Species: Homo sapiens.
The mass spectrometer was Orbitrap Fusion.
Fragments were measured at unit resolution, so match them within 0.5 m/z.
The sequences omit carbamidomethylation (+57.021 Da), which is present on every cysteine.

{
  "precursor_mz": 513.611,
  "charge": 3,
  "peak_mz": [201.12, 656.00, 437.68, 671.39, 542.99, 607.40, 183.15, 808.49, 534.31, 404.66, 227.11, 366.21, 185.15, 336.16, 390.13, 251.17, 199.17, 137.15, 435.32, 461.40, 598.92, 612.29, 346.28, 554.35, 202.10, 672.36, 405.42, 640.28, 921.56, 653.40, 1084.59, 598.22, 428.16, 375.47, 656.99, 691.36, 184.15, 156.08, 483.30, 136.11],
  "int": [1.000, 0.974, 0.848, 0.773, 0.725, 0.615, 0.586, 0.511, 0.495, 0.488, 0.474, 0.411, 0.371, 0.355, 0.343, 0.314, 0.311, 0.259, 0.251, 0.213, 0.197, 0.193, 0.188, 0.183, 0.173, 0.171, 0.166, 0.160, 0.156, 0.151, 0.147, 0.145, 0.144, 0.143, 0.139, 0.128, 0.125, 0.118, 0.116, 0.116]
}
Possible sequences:
- EVPEYLHHVNK[Label:13C(6)15N(2)]R[Label:13C(6)15N(4)]	99%
Intensity explained: 66%; Backbone bonds with an ion: 9 of 11; Taxon: Homo sapiens; Stretches of unproven order: E1-V2, N10-K11
Assigned peaks: 136.11 Y immonium; 185.15 y_1+; 201.12 a_2+; 336.16 b_8+++ or y_5++; 366.21 b_6++; 404.66 y_6++; 435.32 y_3+; 437.68 y_10+++; 461.40 y_7++; 534.31 y_4+; 542.99 y_8++; 607.40 y_9++; 653.40 y_5-H2O+; 656.00 y_10++; 671.39 y_5+; 672.36 y_5+ iso1; 808.49 y_6+; 921.56 y_7+; 1084.59 y_8+